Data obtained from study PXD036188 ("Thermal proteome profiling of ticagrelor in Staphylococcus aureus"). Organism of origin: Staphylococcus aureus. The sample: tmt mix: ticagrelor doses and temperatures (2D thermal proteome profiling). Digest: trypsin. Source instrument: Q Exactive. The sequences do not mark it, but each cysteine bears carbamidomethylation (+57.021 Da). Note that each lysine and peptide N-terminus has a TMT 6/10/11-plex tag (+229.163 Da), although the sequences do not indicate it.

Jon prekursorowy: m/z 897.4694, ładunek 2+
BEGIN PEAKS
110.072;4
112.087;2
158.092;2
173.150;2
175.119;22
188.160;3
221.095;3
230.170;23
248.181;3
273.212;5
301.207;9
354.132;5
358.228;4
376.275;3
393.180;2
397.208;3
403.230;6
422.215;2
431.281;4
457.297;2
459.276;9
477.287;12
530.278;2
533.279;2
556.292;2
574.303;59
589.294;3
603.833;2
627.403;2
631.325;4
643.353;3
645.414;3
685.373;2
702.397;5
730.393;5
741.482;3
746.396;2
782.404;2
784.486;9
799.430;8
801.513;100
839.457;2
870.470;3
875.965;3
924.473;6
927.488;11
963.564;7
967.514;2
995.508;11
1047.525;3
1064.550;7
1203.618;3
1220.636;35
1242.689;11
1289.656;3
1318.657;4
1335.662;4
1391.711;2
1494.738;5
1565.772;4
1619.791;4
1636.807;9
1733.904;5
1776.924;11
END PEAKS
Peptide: AGTN[+0.9840]GVHGAPLGEVER
Posterior probability: 0.99
Modified residues: deamidation on N4; Chemical formula: C73[13C]4H125N22[15N]O26; Monoisotopic mass: 1792.9271 Da; Precursor mass error: -1.6 ppm; Share of listed intensity explained: 53%; Bond coverage: 12 of 15; Residues the ladder does not order: P10-L11, G12-E13, V14-E15
What each peak is: 175.119 is y1 | 403.230 is y3 | 589.294 is y5 | 799.430 is y7 | 870.470 is y8 | 927.488 is y9 | 1064.550 is y10 | 1220.636 is y12 | 1335.662 is y13 | 301.207 is b1 | 358.228 is b2 | 459.276 is b3 | 574.303 is b4 | 631.325 is b5 | 730.393 is b6 | 924.473 is b8 | 995.508 is b9 | 1391.711 is b13 | 158.092 is y1-NH3 | 782.404 is y7-NH3 | 1047.525 is y10-NH3 | 1203.618 is y12-NH3 | 556.292 is b4-H2O | 273.212 is a1 | 431.281 is a3 | 702.397 is a6 | 967.514 is a9 | 397.208 is internal-PLGE | 110.072 is imm(H) | 112.087 is imm(R-NH3) | 230.170 is whole tag